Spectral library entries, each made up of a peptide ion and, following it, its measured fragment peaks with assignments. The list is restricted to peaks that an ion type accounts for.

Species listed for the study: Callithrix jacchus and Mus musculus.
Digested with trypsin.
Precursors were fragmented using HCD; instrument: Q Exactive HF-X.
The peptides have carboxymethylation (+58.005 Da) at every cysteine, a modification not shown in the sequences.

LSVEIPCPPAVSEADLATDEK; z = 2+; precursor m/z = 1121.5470
1700.767/100% (y16)
429.234/80% (b4)
721.853/53% (y14++)
1442.697/46% (y14)
316.150/26% (SVE internal)
282.181/24% (b3-H2O)
229.118/19% (VE internal)
411.222/19% (b4-H2O)
401.239/16% (a4)
514.323/15% (a5)
1078.487/15% (y10)
542.318/11% (b5)
201.123/10% (b2)
243.134/10% (EI internal)
524.307/10% (b5-H2O)
259.073/9% (PC internal)
342.202/9% (VEI internal)
676.350/9% (y6)
1345.647/9% (y13)
187.108/9% (SV internal)
300.191/8% (b3)
862.417/7% (y8)
365.218/7% (PPAV internal)
1177.557/7% (y11)
850.889/7% (y16++)
623.283/6% (PCPPAV internal)
1603.708/6% (y15)
298.140/6% (SVE-H2O internal)
276.156/5% (y2)
1682.756/5% (y16-H2O)
159.113/5% (SV-CO internal)
791.381/5% (y7)
563.266/5% (y5)
215.138/5% (EI-CO internal)
1424.698/4% (y14-H2O)
231.078/4% (PC-CO internal)
492.227/4% (y4)
907.425/4% (y17++)
183.113/4% (b2-H2O)
991.460/3% (y9)
258.144/3% (y2-H2O)
266.148/3% (PPA internal)
1813.864/3% (y17)
1248.590/3% (y12)
524.218/3% (PCPPA internal)
199.071/3% (SE-H2O internal)
372.158/3% (IPC internal)
391.182/2% (y3)
217.081/2% (SE internal)
169.096/2% (PA internal)
173.127/2% (a2)
Estimated probability: 0.99